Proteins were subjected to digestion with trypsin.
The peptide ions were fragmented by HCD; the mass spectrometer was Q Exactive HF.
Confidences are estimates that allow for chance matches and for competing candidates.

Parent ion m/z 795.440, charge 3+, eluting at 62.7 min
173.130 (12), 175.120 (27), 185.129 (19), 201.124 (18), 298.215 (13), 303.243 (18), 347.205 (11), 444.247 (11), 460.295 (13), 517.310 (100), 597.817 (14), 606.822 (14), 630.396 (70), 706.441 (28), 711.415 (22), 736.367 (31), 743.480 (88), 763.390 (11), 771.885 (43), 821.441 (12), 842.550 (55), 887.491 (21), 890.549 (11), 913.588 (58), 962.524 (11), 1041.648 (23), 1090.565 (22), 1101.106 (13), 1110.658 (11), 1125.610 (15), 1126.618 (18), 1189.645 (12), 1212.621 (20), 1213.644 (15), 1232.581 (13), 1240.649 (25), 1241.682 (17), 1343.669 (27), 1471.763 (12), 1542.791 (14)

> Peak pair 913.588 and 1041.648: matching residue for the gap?
A gap of 128.060 fits glutamine (Q), residue mass 128.059.

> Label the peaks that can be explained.
| m/z | ion |
|---|---|
| 175.120 | y1 |
| 347.205 | y3 |
| 460.295 | y4 |
| 517.310 | y5 |
| 630.396 | y6 |
| 743.480 | y7 |
| 842.550 | y8 |
| 913.588 | y9 |
| 1041.648 | y10 |
| 185.129 | b2 |
| 298.215 | b3 |
| 711.415 | b6 |
| 1125.610 | b10 |
| 1212.621 | b11 |
| 606.822 | b11(2+) |
| 1343.669 | b12 |
| 736.367 | b13(2+) |
| 771.885 | b14(2+) |
| 597.817 | b11-H2O(2+) |
| 1126.618 | b10 M+1 |

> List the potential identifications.
ALLQERPSTESMQAVILGLTAR (almost certain, 99%)

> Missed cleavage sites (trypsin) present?
No.